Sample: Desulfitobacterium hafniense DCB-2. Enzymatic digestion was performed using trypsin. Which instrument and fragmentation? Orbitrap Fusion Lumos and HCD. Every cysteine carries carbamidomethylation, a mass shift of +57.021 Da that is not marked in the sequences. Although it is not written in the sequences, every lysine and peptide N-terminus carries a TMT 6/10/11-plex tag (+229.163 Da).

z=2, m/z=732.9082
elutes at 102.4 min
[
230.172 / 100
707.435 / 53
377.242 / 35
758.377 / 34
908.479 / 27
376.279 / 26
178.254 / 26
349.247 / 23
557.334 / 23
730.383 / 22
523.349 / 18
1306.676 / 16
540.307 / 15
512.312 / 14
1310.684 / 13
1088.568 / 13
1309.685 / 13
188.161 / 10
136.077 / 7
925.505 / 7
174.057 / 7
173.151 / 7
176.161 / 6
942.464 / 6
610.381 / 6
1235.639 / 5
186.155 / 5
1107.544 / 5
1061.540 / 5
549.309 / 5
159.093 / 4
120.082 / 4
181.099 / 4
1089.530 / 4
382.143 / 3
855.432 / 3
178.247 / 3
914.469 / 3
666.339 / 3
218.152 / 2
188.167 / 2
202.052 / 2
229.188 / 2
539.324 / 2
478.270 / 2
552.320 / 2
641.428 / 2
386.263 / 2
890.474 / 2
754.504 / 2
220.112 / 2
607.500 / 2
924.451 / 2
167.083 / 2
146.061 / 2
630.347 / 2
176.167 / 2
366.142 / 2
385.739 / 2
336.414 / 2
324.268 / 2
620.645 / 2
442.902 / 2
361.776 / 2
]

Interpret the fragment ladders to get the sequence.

The precursor at m/z 732.9082, charge 2+, has a neutral mass of 1463.802 Da.

y ladder as read from the C-terminus, with water plus a proton (19.018) as the base:
y1 376.279: +357.261 = K(+229.16)
y2 523.349: +147.070 = F
y3 610.381: +87.032 = S
y4 707.435: +97.054 = P
y? 925.505: +218.070 = a gap, perhaps A + M(+15.99), or M + S
y? 1088.568: +163.063 = Y
From the last y ion to the intact peptide (MH+): 376.24 = F with the terminal +229.16

b ladder (N-terminus first), start = proton (1.007):
b1 377.242: +376.235 = F with the terminal +229.16
b2 540.307: +163.065 = Y
b? 758.377: +218.070 = a gap, perhaps A + M(+15.99), or M + S
b? 855.432: +97.055 = P
b? 942.464: +87.032 = S
b? 1089.530: +147.066 = F
End of the b ladder to MH+ - H2O: 357.27 = K(+229.16)

Together the steps give FY<218.070>PSFK, with each open stretch written as its mass.

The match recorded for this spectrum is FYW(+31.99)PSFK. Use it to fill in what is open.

218.070: W(+31.99), 218.069 by calculation
Total: 1463.785 Da calculated, 1463.802 Da from the precursor.

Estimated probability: 90%
Fragment ions: 376.279: y1, 523.349: y2, 610.381: y3, 707.435: y4, 925.505: y5, 1088.568: y6, 377.242: b1, 540.307: b2, 758.377: b3, 855.432: b4, 942.464: b5, 1089.530: b6, 908.479: y5-NH3, 924.451: b5-H2O, 349.247: a1, 512.312: a2, 730.383: a3, 914.469: a5, 1061.540: a6, 382.143: internal YW(+31.99), 120.082: F immonium, 136.077: Y immonium, 159.093: W immonium, 230.172: tag ion